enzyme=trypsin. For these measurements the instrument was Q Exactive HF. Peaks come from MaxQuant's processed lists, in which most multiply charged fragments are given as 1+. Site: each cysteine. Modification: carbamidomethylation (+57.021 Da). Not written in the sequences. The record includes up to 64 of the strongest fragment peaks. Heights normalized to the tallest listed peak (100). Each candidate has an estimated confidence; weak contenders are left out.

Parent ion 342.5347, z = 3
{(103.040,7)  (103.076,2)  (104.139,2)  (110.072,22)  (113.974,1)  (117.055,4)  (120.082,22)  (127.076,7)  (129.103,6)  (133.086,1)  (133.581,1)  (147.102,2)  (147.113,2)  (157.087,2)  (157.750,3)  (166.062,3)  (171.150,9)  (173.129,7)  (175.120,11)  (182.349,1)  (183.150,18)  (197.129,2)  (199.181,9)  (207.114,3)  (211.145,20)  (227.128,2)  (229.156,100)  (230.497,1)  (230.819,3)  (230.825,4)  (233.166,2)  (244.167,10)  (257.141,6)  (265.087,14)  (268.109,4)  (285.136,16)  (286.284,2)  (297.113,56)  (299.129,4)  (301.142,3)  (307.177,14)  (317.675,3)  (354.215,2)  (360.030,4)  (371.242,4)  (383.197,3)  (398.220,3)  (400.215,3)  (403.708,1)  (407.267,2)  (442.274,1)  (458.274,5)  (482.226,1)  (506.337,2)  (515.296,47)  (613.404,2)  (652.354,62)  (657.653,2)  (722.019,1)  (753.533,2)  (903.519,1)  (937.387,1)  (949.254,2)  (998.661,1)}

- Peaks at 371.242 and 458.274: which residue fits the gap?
  They sit 87.032 apart, and that matches serine (S) (residue mass 87.032).

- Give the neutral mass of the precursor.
  Computed: 1024.582 Da. Method: (m/z − 1.00728) × 3.

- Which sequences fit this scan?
  LLFHGSPVR
Match confidence: 0.99

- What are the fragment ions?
  imm(H)	110.072
imm(F)	120.082
y1	175.120
a2	199.181
y6-H2O^2	317.675
y3-NH3	354.215
y3	371.242
internal LFH	398.220
y7^2	400.215
y4	458.274
y5	515.296
y6	652.354

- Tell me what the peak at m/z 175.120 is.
  m/z 175.120 is identified as y1, representing the last residue (R), charge 1+.

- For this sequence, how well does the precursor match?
  Calculation gives m/z 342.5345, hence an error of +0.5 ppm.

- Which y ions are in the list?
  y1, y3, y4, y5, y6 and y7.

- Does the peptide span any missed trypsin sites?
  No missed cleavages.